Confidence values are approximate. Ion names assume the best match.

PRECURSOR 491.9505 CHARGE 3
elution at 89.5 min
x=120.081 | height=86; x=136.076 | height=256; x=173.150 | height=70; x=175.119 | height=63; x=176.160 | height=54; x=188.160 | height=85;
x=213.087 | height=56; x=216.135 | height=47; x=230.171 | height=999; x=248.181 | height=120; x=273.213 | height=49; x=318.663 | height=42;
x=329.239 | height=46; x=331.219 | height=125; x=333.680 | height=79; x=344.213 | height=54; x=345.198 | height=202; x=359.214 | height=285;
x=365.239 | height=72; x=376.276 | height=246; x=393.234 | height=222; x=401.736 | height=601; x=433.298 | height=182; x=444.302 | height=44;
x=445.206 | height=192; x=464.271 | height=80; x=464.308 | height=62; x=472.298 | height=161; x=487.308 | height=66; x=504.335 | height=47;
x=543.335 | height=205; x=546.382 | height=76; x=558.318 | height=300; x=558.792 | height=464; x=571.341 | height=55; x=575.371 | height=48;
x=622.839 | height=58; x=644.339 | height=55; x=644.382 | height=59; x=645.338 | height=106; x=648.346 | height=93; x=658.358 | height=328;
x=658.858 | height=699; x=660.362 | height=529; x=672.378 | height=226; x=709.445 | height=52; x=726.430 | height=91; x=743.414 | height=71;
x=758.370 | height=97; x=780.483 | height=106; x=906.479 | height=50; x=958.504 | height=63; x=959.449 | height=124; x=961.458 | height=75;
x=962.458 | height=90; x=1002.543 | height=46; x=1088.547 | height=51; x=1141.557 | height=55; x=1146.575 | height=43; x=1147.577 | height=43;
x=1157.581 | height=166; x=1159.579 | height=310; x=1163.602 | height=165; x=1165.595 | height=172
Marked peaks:
376.28 → y1 +K[TMT6plex]
433.30 → y2 +G
546.38 → y3 +L
709.45 → y4 +Y
780.48 → y5 +A
1002.54 → y7 +AE[Cation:Na]
558.32 → y8²⁺ +I
359.21 → b1 +[TMT6plex]-E
472.30 → b2 +I
543.34 → b3 +A
331.22 → a1
444.30 → a2
136.08 → Imm-Y
230.17 → intact tag
Sequence: [TMT6plex]-EIAEAYLGK[TMT6plex] with a sodium ion in place of a proton (+21.982 Da) (unlocalised), probability 90%
Protein: Heat shock cognate 71 kDa protein (Hspa8, P63017); Protein positions: 129-137; Precursor neutral mass: 1472.830 Da

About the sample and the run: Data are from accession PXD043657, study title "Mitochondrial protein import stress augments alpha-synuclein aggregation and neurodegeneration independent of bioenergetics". Sample organism: Mus musculus. Experimental condition: material: spinal cord, Triton X-100 insoluble fraction; extract: 0.5% Triton X-100 insoluble fraction. Peptides were generated by digestion with trypsin. Instrument: Orbitrap Fusion Lumos.